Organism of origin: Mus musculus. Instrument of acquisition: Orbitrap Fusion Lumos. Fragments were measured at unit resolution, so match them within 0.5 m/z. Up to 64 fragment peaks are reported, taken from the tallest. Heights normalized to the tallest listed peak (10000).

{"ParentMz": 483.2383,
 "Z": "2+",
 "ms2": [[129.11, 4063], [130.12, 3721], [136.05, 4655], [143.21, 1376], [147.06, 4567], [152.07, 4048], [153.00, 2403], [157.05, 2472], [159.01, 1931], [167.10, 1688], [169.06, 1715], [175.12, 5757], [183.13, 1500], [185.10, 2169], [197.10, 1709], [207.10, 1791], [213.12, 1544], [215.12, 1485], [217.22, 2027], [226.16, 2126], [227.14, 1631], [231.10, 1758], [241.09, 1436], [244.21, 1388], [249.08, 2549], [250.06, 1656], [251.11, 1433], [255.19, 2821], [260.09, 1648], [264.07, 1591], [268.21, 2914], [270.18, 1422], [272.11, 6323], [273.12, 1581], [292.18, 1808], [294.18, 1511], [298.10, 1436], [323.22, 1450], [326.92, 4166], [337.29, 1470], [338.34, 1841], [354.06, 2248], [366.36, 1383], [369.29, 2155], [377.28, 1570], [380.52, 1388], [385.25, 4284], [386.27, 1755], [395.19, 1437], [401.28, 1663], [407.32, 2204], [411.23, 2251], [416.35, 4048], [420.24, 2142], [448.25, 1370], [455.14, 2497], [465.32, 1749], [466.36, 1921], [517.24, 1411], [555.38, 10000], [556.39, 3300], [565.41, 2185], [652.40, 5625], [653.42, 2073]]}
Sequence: SSPIK[Acetyl]PS[Phospho]K [uncertain, 55%]; DVGPS[Phospho]LGLK [outside chance, 5%]
Precursor neutral mass: 964.462 Da
Marked peaks for the first candidate:
129.11  y1-H2O
147.06  y1 or a2
157.05  b2-H2O
175.12  b2
244.21  a3
272.11  b3
326.92  b6++
385.25  b4
411.23  y3
555.38  b5
556.39  b5 13C
652.40  b6
653.42  b6 13C